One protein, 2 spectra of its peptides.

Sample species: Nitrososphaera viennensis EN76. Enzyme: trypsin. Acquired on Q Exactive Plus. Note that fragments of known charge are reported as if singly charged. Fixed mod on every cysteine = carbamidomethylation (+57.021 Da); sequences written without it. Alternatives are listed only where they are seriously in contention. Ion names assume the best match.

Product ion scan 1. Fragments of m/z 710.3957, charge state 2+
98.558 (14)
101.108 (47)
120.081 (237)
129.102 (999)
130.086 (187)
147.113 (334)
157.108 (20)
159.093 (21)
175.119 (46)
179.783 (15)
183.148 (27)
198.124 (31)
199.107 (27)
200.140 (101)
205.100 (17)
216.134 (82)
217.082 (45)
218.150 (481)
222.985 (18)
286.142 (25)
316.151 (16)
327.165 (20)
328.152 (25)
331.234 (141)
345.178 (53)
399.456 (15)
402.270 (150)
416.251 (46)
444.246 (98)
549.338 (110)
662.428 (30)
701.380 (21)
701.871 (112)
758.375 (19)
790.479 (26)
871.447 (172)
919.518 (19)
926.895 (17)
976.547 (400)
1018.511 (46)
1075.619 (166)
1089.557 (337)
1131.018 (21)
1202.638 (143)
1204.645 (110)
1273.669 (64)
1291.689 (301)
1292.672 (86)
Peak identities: 147.113 -> y1 | 218.150 -> y2 | 331.234 -> y3 | 402.270 -> y4 | 549.338 -> y5 | 662.428 -> y6 | 790.479 -> y7 | 919.518 -> y8 | 976.547 -> y9 | 1075.619 -> y10 | 1204.645 -> y11 | 1291.689 -> y12 | 216.134 -> b2 | 345.178 -> b3 | 444.246 -> b4 | 758.375 -> b7 | 871.447 -> b8 | 1018.511 -> b9 | 1089.557 -> b10 | 1202.638 -> b11 | 1273.669 -> b12 | 129.102 -> y1-H2O | 130.086 -> y1-NH3 | 200.140 -> y2-H2O | 198.124 -> b2-H2O | 199.107 -> b2-NH3 | 327.165 -> b3-H2O | 328.152 -> b3-NH3 | 101.108 -> a1 | 416.251 -> a4 | 701.380 -> precursor-H2O^2 | 701.871 -> precursor-NH3^2 | 217.082 -> int. SE | 286.142 -> int. EVG | 316.151 -> int. SEV | 120.081 -> immonium F
Sequence: KSEVGEQLFALAK (99%)

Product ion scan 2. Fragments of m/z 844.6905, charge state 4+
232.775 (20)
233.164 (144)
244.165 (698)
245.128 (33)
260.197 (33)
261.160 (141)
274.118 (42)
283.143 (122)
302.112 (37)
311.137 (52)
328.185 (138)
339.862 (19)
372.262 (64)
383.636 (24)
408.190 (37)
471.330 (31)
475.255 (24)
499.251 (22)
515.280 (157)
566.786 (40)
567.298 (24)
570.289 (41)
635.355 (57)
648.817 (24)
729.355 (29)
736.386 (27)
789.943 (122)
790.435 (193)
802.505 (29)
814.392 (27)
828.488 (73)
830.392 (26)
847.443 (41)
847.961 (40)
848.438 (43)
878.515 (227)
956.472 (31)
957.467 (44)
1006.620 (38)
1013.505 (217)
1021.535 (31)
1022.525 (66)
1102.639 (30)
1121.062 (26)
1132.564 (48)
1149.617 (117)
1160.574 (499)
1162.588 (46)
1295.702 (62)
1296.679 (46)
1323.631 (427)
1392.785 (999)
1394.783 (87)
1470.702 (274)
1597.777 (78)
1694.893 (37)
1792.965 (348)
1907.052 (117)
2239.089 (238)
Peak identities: 244.165 -> y2 | 372.262 -> y3 | 471.330 -> y4 | 261.160 -> y6^3 | 878.515 -> y7 | 1006.620 -> y8 | 1392.785 -> y12 | 789.943 -> y13^2 | 847.443 -> y14^2 | 1792.965 -> y15 | 729.355 -> b6 | 956.472 -> b8 | 1013.505 -> b9 | 1160.574 -> b10 | 1323.631 -> b11 | 1470.702 -> b12 | 245.128 -> int. PF | 274.118 -> int. DW-CO | 283.143 -> int. FY-CO | 302.112 -> int. DW | 311.137 -> int. FY | 328.185 -> int. IVD | 408.190 -> int. PFY | 475.255 -> int. FIVD | 515.280 -> int. PTSTK | 635.355 -> int. PFYVK
Sequence: SLQDERLNGFYFIVDWPTSTKPFYVKPK (99%)

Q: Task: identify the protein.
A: Aspartate--tRNA(Asp/Asn) ligase (aspS2, A0A060HJF1).

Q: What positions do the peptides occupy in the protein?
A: KSEVGEQLFALAK (102-114), SLQDERLNGFYFIVDWPTSTKPFYVKPK (361-388).

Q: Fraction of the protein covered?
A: The covered part amounts to 41 of 483 residues (8%).